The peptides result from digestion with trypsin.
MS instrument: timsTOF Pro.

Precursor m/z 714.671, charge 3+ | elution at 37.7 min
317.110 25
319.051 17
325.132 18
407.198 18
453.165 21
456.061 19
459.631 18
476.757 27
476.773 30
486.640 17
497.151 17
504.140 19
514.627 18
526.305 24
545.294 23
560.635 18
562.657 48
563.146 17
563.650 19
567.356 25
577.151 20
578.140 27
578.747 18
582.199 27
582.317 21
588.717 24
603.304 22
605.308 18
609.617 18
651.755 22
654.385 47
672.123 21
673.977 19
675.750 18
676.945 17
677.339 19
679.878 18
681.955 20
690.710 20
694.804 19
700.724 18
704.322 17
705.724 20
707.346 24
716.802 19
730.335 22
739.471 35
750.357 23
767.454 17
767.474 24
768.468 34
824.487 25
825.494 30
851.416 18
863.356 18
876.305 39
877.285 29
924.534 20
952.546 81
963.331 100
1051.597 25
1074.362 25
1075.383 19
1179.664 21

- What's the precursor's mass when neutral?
  2140.991 Da = 3 × (m/z − 1.00728).

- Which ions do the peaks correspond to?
  453.165 y3+ +HHC[Carbamidomethyl], 582.199 y4+ +E, 876.305 y6+ +YM, 963.331 y7+ +S, 567.356 b5+, 654.385 b6+ +S, 767.474 b7+ +I, 824.487 b8+ +G, 952.546 b9+ +Q, 476.773 b9++, 1051.597 b10+ +V, 526.305 b10++, 1179.664 b11+ +Q, 1074.362 y8-NH3+, 739.471 a7+

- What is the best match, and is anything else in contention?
  IRPISSIGQVQSYMEHHC[Carbamidomethyl] (very strong)

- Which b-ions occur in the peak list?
  b5, b6, b7, b8, b9, b10 and b11.

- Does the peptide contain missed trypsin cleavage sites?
  The peptide contains none.

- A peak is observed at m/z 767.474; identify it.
  What appears at m/z 767.474 is b7+, namely the first 7 residues (IRPISSI), charge 1+.

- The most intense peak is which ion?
  m/z 963.331 is due to y7+, that is, the last 7 residues (SYMEHHC), charge 1+.